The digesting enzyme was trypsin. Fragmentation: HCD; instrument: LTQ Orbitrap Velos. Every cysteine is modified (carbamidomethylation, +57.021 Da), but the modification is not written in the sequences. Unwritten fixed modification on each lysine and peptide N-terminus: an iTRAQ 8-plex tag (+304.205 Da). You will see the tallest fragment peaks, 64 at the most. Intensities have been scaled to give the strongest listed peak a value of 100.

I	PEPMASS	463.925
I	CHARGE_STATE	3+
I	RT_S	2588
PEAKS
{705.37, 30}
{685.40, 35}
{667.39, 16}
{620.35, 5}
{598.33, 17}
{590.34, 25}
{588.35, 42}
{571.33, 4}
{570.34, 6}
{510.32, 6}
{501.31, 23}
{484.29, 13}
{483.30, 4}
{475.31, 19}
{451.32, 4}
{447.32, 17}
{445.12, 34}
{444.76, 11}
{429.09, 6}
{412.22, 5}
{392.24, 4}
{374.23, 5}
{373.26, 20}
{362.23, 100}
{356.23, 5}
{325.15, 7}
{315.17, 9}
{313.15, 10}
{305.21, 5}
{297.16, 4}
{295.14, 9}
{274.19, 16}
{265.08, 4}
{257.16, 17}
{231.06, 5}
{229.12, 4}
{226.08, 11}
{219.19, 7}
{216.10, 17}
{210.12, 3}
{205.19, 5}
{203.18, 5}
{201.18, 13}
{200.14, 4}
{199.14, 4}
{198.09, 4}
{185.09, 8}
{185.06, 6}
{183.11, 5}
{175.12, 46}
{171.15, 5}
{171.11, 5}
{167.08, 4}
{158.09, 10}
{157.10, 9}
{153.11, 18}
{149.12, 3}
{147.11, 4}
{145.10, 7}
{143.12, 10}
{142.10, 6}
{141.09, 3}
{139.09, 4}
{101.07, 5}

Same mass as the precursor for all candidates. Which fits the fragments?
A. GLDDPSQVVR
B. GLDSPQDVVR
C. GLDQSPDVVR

Select A (GLDDPSQVVR). b and y ions matched in the spectrum: 10 for A, 6 for B and 6 for C.

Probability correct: 99%
Peak assignments: 101.07 [imm Q] | 157.10 [int PS-CO] | 158.09 [y1-NH3+] | 167.08 [int PS-H2O] | 171.15 [int VV-CO] | 175.12 [y1+] | 185.09 [int PS] | 198.09 [int SQ-H2O] | 199.14 [int VV] | 216.10 [int SQ] | 231.06 [int DD] | 257.16 [y2-NH3+] | 274.19 [y2+] | 295.14 [int PSQ-H2O] | 297.16 [int SQV-H2O] | 305.21 [intact tag] | 313.15 [int PSQ] | 315.17 [int SQV] | 356.23 [y3-NH3+] | 362.23 [b1+] | 373.26 [y3+] | 412.22 [int PSQV] | 447.32 [a2+] | 475.31 [b2+] | 483.30 [y4-H2O+] | 484.29 [y4-NH3+] | 501.31 [y4+] | 570.34 [y5-H2O+] | 571.33 [y5-NH3+] | 588.35 [y5+] | 590.34 [b3+] | 667.39 [y6-H2O+] | 685.40 [y6+] | 705.37 [b4+]